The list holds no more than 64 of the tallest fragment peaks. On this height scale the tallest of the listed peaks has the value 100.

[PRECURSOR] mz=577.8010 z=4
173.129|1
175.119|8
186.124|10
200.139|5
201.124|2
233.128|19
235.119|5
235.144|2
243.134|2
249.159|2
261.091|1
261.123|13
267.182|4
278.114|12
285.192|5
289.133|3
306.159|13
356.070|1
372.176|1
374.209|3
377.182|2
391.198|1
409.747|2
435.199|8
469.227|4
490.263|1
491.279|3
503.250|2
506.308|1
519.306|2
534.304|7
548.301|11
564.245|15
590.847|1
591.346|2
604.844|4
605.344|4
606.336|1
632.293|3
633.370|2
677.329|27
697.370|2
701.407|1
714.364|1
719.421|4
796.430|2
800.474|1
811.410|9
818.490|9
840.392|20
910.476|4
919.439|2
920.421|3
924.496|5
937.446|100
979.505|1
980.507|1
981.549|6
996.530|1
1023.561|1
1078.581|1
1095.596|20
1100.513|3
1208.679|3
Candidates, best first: {"GKVPHSLVYNIYPYLEEMR": "99%"}
Mods: none | Elemental formula: C107H162N26O29S | Precursor mass error: +1.2 ppm | Share of listed intensity explained: 90% | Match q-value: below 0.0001 | Taxon: Leishmania tarentolae | Measured neutral mass: 2307.175 Da | Stretches of unproven order: G1-K2, P4-H5
Assignments: 173.129 -> int SL-CO, 175.119 -> y(1), 186.124 -> b(2), 201.124 -> int SL, 233.128 -> int YP-CO, 235.119 -> int PH, 243.134 -> int LE, 261.091 -> int EM, 261.123 -> int YP, 267.182 -> b(3)-H2O, 278.114 -> int YN, 285.192 -> b(3), 289.133 -> y(2)-NH3, 306.159 -> y(2), 372.176 -> int LEE, 374.209 -> int IYP, 377.182 -> int VYN, 391.198 -> int YNI, 409.747 -> b(8) 2+, 435.199 -> y(3), 469.227 -> y(7) 2+, 490.263 -> int LVYN, 491.279 -> b(9) 2+, 503.250 -> int PYLE, 519.306 -> b(5), 534.304 -> int PHSLV, 548.301 -> b(10) 2+, 564.245 -> y(4), 604.844 -> b(11) 2+, 605.344 -> b(11) 2+ M+1, 606.336 -> b(6), 632.293 -> int PYLEE, 677.329 -> y(5), 697.370 -> int PHSLVY, 701.407 -> b(7)-H2O, 719.421 -> b(7), 800.474 -> b(8)-H2O, 818.490 -> b(8), 840.392 -> y(6), 919.439 -> y(7)-H2O, 920.421 -> y(7)-NH3, 937.446 -> y(7), 981.549 -> b(9), 1095.596 -> b(10), 1100.513 -> y(8), 1208.679 -> b(11)

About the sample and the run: Organisms in this study: Leishmania tarentolae and Trypanosoma cruzi cruzi. Peptides were produced with trypsin as the protease. Mass spectrometer used: Q Exactive.